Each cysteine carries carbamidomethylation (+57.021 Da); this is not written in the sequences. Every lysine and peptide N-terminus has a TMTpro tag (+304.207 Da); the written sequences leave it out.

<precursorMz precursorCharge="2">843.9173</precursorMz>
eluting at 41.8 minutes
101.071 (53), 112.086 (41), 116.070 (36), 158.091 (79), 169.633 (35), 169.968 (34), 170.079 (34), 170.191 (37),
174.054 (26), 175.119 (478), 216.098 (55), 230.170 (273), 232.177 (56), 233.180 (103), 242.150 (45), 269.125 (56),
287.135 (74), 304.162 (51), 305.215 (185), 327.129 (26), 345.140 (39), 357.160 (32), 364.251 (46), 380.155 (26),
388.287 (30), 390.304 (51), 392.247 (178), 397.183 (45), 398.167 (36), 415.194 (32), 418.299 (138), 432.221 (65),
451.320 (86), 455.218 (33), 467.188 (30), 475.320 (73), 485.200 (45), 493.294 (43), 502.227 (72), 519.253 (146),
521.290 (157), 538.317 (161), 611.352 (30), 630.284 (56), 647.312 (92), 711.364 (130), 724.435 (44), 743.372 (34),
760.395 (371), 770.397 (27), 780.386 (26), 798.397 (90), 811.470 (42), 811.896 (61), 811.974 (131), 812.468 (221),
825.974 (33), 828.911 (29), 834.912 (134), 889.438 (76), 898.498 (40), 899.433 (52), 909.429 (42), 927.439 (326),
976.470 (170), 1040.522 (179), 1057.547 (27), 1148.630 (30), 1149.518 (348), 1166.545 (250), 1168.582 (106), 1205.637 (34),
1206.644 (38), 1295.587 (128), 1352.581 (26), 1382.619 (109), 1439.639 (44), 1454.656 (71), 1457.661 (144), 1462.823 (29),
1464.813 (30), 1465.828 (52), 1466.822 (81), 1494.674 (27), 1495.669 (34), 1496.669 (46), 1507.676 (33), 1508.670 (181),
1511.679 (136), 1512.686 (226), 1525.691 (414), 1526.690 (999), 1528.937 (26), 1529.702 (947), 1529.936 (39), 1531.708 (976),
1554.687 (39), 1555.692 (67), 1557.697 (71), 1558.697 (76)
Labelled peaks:
175.119	y1
304.162	y2
432.221	y3
519.253	y4
647.312	y5
760.395	y6
889.438	y7
976.470	y8
1166.545	y9
1295.587	y10
392.247	b1
521.290	b2
711.364	b3
798.397	b4
927.439	b5
1040.522	b6
1168.582	b7
158.091	y1-NH3
287.135	y2-NH3
415.194	y3-NH3
502.227	y4-NH3
630.284	y5-NH3
743.372	y6-NH3
1149.518	y9-NH3
780.386	b4-H2O
909.429	b5-H2O
364.251	a1
493.294	a2
770.397	a4
834.912	p-H2O(2+)
327.129	internal SQE-H2O
345.140	internal SQE
101.071	immonium Q
112.086	immonium R-NH3
305.215	whole tag
Candidate peptides:
1. SEW(kyn)SELQSQER | highly likely
Mods: oxidation to kynurenine on W3
Elemental formula: C64[13C]7H112N18[15N]2O27
Matched intensity: 37%
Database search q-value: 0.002
Protein match: Tyrosine-protein phosphatase non-receptor type 12 (PTPN12, Q05209)
Residues: 697-707
Taxon: Homo sapiens
Stretches of unproven order: none

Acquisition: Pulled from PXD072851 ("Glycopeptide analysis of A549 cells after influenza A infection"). The sample: organism: Homo sapiens; influenza A virus; strain: A549; material: cells; fraction: F13. Protease: trypsin. Ion dissociation was performed by HCD.